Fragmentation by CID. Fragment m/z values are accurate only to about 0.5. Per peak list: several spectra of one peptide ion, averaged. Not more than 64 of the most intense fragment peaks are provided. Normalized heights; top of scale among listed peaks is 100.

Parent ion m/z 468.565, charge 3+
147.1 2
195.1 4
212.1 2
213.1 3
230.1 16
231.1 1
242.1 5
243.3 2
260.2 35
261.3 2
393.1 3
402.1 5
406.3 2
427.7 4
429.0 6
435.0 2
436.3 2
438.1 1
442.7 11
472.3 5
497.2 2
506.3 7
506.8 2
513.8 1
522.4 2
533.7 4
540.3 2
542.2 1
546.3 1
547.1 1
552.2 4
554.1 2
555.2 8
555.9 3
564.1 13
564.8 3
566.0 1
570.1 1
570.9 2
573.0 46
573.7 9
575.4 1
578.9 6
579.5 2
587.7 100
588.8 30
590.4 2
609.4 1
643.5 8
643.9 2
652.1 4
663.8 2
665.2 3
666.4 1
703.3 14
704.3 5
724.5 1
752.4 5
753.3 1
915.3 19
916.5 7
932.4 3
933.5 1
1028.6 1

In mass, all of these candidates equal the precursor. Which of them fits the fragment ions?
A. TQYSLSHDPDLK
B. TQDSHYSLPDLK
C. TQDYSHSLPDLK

A - TQYSLSHDPDLK. Totals of matched b and y ions: 12 for A, 8 for B and 8 for C.

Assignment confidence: 0.99
Identified fragments:
- b2-H2O, 212.1
- b2-NH3, 213.1
- b2, 230.1
- y2, 260.2
- b3, 393.1
- y4, 472.3
- b10-H2O^2+ or b10-NH3^2+, 564.1
- b10^2+, 573.0
- y10-H2O^2+, 578.9
- y10^2+, 587.7
- y11^2+, 652.1
- b8-NH3, 915.3
- b8, 932.4
- b8 13C, 933.5